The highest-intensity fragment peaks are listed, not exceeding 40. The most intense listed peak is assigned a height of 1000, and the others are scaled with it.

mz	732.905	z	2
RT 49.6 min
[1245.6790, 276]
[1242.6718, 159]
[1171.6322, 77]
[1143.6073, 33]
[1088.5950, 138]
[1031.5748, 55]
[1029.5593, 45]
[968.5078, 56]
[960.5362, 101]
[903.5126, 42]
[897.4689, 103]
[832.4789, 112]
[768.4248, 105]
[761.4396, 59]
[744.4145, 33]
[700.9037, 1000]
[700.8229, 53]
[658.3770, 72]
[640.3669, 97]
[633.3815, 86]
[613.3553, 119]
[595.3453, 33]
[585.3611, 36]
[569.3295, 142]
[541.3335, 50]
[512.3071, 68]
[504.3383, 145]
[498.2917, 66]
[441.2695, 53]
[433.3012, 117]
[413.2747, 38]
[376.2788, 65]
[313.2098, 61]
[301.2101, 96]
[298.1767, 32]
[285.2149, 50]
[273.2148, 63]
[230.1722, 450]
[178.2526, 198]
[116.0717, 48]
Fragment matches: 230.1722 cleaved tag, 376.2788 y1, 433.3012 y2, 441.2695 b3-CH4SO, 498.2917 b4-CH4SO, 504.3383 y3, 569.3295 b5-CH4SO, 633.3815 y4, 640.3669 b6-CH4SO, 700.9037 parent-CH4SO++, 744.4145 y5-NH3, 761.4396 y5, 768.4248 b7-CH4SO, 832.4789 y6, 897.4689 b8-CH4SO, 903.5126 y7, 960.5362 y8, 968.5078 b9-CH4SO, 1031.5748 y9, 1088.5950 y10
Plausible peptides:
1. [TMT6plex]-M[Oxidation]GAGAAQEAGK[TMT6plex]	secure
Modifications: a TMT 6/10/11-plex tag on the N-terminus, oxidation on M1 and a TMT 6/10/11-plex tag on K11
Explained intensity: 65%
Bonds covered: 10 of 10
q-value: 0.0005
Precursor neutral mass: 1463.795 Da
Residues the ladder does not order: none

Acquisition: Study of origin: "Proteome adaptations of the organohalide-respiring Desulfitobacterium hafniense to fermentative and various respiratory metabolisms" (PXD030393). Material from Desulfitobacterium hafniense DCB-2 was analysed. Digestion protease: trypsin. How were the spectra acquired? On Orbitrap Fusion Lumos, using HCD.